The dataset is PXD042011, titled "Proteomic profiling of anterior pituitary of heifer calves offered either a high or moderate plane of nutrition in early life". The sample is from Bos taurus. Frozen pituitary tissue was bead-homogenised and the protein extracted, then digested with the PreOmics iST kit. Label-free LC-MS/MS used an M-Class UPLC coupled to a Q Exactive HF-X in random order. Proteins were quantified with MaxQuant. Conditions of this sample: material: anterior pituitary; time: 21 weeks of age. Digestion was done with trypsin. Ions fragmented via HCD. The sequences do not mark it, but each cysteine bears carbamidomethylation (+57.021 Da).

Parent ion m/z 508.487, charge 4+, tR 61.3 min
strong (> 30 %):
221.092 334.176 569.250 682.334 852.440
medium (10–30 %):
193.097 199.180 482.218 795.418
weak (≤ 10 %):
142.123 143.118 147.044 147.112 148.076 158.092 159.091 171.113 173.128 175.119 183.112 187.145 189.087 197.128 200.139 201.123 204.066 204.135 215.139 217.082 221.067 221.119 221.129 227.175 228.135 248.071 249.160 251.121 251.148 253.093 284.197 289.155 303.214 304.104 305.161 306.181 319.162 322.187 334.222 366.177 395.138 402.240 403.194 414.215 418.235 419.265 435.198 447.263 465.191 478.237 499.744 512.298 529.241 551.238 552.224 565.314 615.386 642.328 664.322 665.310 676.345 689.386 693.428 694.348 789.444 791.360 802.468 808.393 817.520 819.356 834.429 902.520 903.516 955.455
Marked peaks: 175.12 y1 +R, 303.21 y2 +K, 418.24 y3 +D, 565.31 y4 +F, 694.35 y5 +E, 808.39 y6 +N, 955.46 y7 +F, 478.24 y7++, 319.16 y7+++, 414.22 b3 +YIH, 529.24 b4 +D, 642.33 b5 +L, 158.09 y1-NH3, 676.35 y5-H2O, 791.36 y6-NH3, 249.16 a2
Potential peptides:
1. YIHDLSSEMFNEFDKR	0.90
Formula: C90H131N23O29S | Theoretical neutral mass: 2029.9204 Da | Explained intensity: 7% | Backbone bonds with an ion: 10 of 15 | Termini: one end was not made by the enzyme | Order taken from the database: Y1-H3, S6-M9